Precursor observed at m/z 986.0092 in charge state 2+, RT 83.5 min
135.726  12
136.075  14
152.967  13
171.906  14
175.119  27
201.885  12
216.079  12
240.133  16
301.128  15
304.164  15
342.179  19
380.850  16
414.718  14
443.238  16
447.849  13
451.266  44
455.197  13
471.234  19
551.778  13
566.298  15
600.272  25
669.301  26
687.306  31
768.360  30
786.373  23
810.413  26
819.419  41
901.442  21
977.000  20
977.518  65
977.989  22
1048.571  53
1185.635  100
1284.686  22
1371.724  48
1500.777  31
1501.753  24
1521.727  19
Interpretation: VAYHESVHAGQLLDYLR 99%
Chemical formula: C89H135N25O26 | Precursor mass error: +1.4 ppm | Share of listed intensity explained: 65% | Order not shown by the fragments: V1-Y3, A9-L13, Y15-L16
Identified fragments: 136.075 [Y immonium] | 175.119 [y1] | 301.128 [int YH] | 443.238 [a4] | 451.266 [y3] | 471.234 [b4] | 566.298 [y4] | 600.272 [b5] | 669.301 [b6-H2O] | 687.306 [b6] | 768.360 [b7-H2O] | 786.373 [b7] | 810.413 [y14-H2O++] | 819.419 [y14++] | 977.000 [precursor-H2O++] | 1048.571 [y9] | 1185.635 [y10] | 1284.686 [y11] | 1371.724 [y12] | 1500.777 [y13]

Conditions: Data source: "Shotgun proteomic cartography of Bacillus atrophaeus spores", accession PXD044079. The sample is from Bacillus atrophaeus ATCC 9372. Sample conditions: strain: ATCC 9372; material: spores; extract: SDS-PAGE single band, trypsin digest. The proteins underwent trypsin digestion. Spectra from Q Exactive HF.